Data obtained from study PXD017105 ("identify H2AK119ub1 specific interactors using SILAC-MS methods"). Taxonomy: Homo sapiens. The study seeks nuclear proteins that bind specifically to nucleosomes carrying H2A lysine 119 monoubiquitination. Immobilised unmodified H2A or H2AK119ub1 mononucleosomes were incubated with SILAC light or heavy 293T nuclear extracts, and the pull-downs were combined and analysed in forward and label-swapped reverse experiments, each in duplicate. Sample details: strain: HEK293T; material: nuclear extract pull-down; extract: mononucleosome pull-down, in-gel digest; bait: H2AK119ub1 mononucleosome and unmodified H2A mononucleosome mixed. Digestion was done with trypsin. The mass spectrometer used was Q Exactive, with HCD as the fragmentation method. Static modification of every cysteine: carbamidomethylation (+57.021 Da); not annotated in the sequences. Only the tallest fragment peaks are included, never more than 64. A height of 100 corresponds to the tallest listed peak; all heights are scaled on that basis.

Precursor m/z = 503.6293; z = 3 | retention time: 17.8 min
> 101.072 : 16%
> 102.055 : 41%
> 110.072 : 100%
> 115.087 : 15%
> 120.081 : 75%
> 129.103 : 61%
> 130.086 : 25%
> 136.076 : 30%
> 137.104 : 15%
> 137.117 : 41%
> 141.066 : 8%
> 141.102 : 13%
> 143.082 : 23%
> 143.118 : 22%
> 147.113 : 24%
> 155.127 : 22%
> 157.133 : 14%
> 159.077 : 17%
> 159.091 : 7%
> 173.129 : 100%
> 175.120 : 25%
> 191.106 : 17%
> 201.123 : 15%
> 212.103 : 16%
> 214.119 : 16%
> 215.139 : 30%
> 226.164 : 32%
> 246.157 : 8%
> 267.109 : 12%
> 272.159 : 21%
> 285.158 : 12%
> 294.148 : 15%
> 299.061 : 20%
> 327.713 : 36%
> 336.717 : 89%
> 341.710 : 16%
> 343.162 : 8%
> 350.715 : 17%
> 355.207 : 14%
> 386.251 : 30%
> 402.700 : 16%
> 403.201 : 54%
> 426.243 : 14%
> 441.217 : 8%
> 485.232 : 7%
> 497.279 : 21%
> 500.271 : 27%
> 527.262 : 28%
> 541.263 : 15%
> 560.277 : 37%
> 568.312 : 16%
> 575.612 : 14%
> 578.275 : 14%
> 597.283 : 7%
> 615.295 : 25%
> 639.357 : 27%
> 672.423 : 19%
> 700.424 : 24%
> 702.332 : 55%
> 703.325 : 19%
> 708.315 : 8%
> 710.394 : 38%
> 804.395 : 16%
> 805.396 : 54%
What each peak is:
102.055	immonium E
137.117	y1-H2O
155.127	y1
226.164	y2
341.710	b7-H2O^2
350.715	b7^2
355.207	y3
426.243	y4
497.279	y5
568.312	y6
639.357	y7
672.423	a7
700.424	b7
710.394	y8
Possible sequences:
1. GR(+10)K(+8)PGSVVAAAAAEAK(+8), probability 0.90
Chemical formula: C45[13C]18H111N13[15N]8O20; Monoisotopic mass: 1507.8681 Da; Precursor mass error: -1.3 ppm; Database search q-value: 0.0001; Protein match: Methyl-CpG-binding protein 2 (MECP2, P51608); Protein positions: 269-284; Organism: Homo sapiens